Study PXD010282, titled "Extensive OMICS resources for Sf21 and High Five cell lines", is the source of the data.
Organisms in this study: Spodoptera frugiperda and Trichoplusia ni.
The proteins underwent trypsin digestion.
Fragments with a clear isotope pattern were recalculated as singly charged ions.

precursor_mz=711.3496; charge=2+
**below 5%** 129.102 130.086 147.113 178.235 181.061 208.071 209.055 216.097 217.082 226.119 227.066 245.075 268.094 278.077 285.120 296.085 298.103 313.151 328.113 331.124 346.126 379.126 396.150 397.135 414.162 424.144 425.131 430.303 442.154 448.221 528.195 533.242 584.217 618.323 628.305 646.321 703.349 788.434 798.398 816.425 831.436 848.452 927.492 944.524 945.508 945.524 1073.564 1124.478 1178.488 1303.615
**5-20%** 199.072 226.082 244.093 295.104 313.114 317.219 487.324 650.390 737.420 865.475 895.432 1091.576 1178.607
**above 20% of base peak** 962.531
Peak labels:
ion	m/z
y1+	147.113
y3+	317.219
y4+	430.303
y5+	487.324
y6+	650.390
y7+	737.420
y8+	865.475
y9+	962.531
y10+	1091.576
y11+	1178.607
b2+	244.093
b3+	331.124
y1-H2O+	129.102
y1-NH3+	130.086
y8-NH3+	848.452
y9-H2O+	944.524
y9-NH3+	945.508
y10-H2O+	1073.564
b2-H2O+	226.082
b2-NH3+	227.066
b3-H2O+	313.114
b4-H2O+	442.154
a2+	216.097
internal SE-H2O	199.072
internal SE	217.082
internal PQ	226.119
internal PQS	313.151
internal PQSYGI	646.321
y9-H2O+ M+1	945.524
Leading candidate: ENSEPQSYGIGLK, 99%
Mods: none
Elemental formula: C61H96N16O23
Matched intensity: 75%
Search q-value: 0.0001
Measured neutral mass: 1420.685 Da